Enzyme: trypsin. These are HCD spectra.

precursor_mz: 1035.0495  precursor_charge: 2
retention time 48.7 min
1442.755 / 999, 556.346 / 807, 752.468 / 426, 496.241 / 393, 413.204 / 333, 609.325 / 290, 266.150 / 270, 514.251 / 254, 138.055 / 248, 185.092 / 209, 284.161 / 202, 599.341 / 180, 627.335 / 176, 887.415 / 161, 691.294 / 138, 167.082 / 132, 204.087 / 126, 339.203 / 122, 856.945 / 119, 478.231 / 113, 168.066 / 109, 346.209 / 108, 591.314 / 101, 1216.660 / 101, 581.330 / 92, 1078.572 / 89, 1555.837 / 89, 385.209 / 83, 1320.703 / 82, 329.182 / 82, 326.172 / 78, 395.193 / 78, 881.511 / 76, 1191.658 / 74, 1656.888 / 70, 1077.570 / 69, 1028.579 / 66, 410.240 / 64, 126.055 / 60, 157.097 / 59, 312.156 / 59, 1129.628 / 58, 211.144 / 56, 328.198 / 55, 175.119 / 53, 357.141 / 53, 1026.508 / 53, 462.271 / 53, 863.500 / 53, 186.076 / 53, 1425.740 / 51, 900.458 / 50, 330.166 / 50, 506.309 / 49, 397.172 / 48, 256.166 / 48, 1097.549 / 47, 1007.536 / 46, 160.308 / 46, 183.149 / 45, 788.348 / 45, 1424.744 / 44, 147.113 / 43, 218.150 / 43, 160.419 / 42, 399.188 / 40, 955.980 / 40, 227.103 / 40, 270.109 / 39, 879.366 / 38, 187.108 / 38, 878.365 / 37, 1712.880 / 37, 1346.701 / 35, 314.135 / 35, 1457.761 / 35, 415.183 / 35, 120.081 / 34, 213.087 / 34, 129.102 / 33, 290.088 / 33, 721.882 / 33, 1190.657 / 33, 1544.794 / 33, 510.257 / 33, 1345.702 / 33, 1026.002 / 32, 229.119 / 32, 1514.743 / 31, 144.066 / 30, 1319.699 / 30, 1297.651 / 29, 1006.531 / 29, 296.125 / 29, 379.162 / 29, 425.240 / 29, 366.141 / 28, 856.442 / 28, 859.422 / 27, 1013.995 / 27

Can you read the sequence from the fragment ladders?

For precursor m/z 1035.0495 and charge 2+: neutral mass 2068.084 Da.

y series, reading in from the C-terminus, initial value water plus a proton (19.018):
y1 147.113: +128.095 = K
y2 218.150: +71.037 = A
y3 346.209: +128.059 = Q
y5 556.346: +210.137 = perhaps L/I + P (order unknown)
y7 752.468: +196.122 = perhaps P + V (order unknown)
y8 881.511: +129.043 = E
y9 1028.579: +147.068 = F
y10 1129.628: +101.049 = T
y11 1216.660: +87.032 = S
y12 1345.702: +129.042 = E
y13 1442.755: +97.053 = P
y14 1555.837: +113.082 = L/I
y15 1656.888: +101.051 = T
What is left from the last y ion to MH+: 412.20 = a gap, not read here

From a start of one proton (1.007), the b ions read from the N-terminal end:
b2 185.092: +184.085 = perhaps P + S (order unknown)
b3 284.161: +99.069 = V
b4 413.204: +129.043 = E
b5 514.251: +101.047 = T
b6 627.335: +113.084 = L/I

Putting the steps together: [184.085]VETLPESTFE[196.122][210.137]QAK. This is not a full sequence. L is written for L/I.

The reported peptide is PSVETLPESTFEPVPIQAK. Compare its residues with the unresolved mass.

The gap of 184.085 is PS, calculated 184.085.
The gap of 196.122 is PV, calculated 196.121.
The gap of 210.137 is PI, calculated 210.137.
Total: 2068.073 Da calculated, 2068.084 Da from the precursor.

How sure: 99%
Ions assigned: 147.113 y1 +K; 218.150 y2 +A; 346.209 y3 +Q; 556.346 y5 +PI; 752.468 y7 +PV; 881.511 y8 +E; 1028.579 y9 +F; 1129.628 y10 +T; 1216.660 y11 +S; 1345.702 y12 +E; 1442.755 y13 +P; 721.882 y13(2+); 1555.837 y14 +L; 1656.888 y15 +T; 185.092 b2 +PS; 284.161 b3 +V; 413.204 b4 +E; 514.251 b5 +T; 627.335 b6 +L; 129.102 y1-H2O; 328.198 y3-H2O; 329.182 y3-NH3; 863.500 y8-H2O; 1424.744 y13-H2O; 1425.740 y13-NH3; 167.082 b2-H2O; 266.150 b3-H2O; 395.193 b4-H2O; 496.241 b5-H2O; 609.325 b6-H2O; 157.097 a2; 256.166 a3; 385.209 a4; 599.341 a6; 183.149 internal-LP-CO; 187.108 internal-SV; 211.144 internal-LP; 227.103 internal-PE; 229.119 internal-VE; 296.125 internal-PES-H2O; 312.156 internal-VET-H2O; 314.135 internal-PES; 326.172 internal-EPV; 330.166 internal-VET; 339.203 internal-PIQ; 410.240 internal-PIQA; 415.183 internal-PEST; 691.294 internal-PESTFE; 120.081 immonium F; 1346.701 y12+i